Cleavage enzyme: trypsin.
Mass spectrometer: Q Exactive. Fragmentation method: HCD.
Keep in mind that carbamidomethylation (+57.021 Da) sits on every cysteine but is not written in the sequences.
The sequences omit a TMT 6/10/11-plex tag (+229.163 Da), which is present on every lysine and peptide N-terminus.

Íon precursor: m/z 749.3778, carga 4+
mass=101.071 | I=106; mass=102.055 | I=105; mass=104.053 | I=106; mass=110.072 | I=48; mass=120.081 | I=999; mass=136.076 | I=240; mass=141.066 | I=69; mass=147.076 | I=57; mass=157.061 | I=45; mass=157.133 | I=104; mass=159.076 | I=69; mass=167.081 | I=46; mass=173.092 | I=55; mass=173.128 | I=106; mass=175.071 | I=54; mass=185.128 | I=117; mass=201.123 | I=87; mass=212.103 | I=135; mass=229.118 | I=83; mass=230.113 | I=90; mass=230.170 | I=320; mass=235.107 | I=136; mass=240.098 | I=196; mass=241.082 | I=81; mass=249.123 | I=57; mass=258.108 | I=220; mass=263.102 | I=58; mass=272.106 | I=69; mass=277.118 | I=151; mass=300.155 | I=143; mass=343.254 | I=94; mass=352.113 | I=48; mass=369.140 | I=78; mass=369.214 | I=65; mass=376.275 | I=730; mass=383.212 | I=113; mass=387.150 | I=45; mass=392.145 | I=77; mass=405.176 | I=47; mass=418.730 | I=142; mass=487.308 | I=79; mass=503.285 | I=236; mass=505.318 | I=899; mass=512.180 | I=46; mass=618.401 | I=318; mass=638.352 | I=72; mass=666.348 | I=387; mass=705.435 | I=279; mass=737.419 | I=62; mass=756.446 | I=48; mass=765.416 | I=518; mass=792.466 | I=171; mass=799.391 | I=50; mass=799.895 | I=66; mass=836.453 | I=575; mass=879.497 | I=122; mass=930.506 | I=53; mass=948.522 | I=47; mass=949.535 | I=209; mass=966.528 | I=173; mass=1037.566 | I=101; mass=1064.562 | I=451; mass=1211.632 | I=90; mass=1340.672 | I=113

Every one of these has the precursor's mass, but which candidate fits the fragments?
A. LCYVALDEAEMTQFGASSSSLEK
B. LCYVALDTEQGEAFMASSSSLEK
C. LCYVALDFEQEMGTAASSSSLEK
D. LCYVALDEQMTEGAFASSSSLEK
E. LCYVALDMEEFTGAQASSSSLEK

Choice C, LCYVALDFEQEMGTAASSSSLEK.

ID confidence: good, 90%
Fragment assignments:
101.071 immonium Q
102.055 immonium E
104.053 immonium M
120.081 immonium F
136.076 immonium Y
141.066 internal-GT-H2O
147.076 internal-SS-CO
157.061 internal-SS-H2O
157.133 internal-AL-CO
159.076 internal-GT
173.092 internal-TA
173.128 internal-SL-CO
175.071 internal-SS
185.128 internal-AL
201.123 internal-SL
212.103 internal-GTA-H2O
229.118 internal-LD
230.113 internal-GTA
230.170 intact tag
235.107 internal-DF-CO
240.098 internal-EQ-H2O
249.123 internal-FE-CO
258.108 internal-EQ
263.102 internal-DF
277.118 internal-FE
300.155 internal-ALD
343.254 b1
369.140 internal-EQE-H2O
376.275 y1
387.150 internal-EQE
392.145 internal-DFE
405.176 internal-FEQ
487.308 y2-H2O
503.285 b2
505.318 y2
618.401 y3
638.352 a3
666.348 b3
705.435 y4
737.419 a4
765.416 b4
792.466 y5
836.453 b5
879.497 y6
948.522 y7-H2O
949.535 b6
966.528 y7
1037.566 y8
1064.562 b7
1211.632 b8
1340.672 b9